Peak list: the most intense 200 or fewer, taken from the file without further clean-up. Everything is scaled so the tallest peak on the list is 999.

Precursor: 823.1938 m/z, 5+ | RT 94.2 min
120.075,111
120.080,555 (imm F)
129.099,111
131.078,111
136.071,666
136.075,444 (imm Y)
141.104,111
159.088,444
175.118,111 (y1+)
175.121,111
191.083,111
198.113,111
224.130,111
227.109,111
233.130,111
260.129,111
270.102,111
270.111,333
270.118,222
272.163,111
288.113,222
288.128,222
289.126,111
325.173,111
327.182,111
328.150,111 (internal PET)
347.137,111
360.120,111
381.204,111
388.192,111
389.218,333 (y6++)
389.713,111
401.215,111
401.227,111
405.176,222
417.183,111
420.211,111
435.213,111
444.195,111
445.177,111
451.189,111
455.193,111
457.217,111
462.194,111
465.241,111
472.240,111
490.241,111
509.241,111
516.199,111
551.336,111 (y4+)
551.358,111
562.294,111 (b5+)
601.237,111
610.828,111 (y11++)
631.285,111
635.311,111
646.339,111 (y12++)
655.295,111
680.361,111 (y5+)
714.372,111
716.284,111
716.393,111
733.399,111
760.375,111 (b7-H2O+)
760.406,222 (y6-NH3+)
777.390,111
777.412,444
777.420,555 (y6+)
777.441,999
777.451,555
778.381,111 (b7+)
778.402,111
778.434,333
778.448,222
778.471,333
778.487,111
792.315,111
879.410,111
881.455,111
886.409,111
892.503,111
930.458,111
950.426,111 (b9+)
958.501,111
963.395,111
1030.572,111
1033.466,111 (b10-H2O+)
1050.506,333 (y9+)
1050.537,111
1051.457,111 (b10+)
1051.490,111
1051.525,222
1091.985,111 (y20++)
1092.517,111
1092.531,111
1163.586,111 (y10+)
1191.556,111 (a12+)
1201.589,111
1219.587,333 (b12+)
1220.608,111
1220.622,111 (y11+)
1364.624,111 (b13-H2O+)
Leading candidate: FLGPFSEGDTPAYLTGEFPGDYGWDTAGLSADPETFKR
Reliability: 90%
Competing matches: n/a
Calculated monoisotopic mass: 4110.8800 Da
Bond coverage: 14 of 37
Order not shown by the fragments: F1-F5, S6-E7, G8-D9, P11-A12, Y13-F18, P19-T26, S30-D32, T35-K37

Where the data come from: Species of origin: Chlamydomonas reinhardtii. Digestion enzyme: trypsin. Acquisition instrument: TripleTOF 5600.